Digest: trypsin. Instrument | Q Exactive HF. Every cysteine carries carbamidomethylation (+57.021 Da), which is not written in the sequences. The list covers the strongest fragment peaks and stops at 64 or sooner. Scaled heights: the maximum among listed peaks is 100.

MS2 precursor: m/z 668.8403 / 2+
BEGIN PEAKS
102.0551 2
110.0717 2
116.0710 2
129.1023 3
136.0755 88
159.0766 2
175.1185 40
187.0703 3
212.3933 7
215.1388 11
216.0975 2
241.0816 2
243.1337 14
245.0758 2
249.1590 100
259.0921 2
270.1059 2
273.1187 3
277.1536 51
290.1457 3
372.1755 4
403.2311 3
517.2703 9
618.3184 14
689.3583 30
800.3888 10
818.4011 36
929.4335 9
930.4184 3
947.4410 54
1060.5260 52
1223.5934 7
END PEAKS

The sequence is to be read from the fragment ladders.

Charge 2+ and m/z 668.8403 put the neutral mass of the precursor at 1335.666 Da.

y ladder as read from the C-terminus, with water plus a proton (19.018) as the base:
y1 175.1185: +156.1007 = R
y2 290.1457: +115.0272 = D
y3 403.2311: +113.0854 = L/I
y4 517.2703: +114.0392 = N
y5 618.3184: +101.0481 = T
y6 689.3583: +71.0399 = A
y7 818.4011: +129.0428 = E
y8 947.4410: +129.0399 = E
y9 1060.5260: +113.0850 = L/I
y10 1223.5934: +163.0674 = Y
Difference between MH+ and the last y ion: 113.08 = L/I

The matched peptide reads LYIEEATNIDR and has a calculated mass of 1335.667 Da. The steps do not tell L from I, so the letters chosen there are not shown by the ladders.

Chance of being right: 0.99
Identified fragments:
102.0551  imm(E)
136.0755  imm(Y)
175.1185  y1
215.1388  internal IE-CO
216.0975  internal TN
241.0816  internal EE-H2O
243.1337  internal IE
249.1590  a2
259.0921  internal EE
273.1187  y2-NH3
277.1536  b2
290.1457  y2
372.1755  internal IEE
403.2311  y3
517.2703  y4
618.3184  y5
689.3583  y6
800.3888  y7-H2O
818.4011  y7
929.4335  y8-H2O
930.4184  y8-NH3
947.4410  y8
1060.5260  y9
1223.5934  y10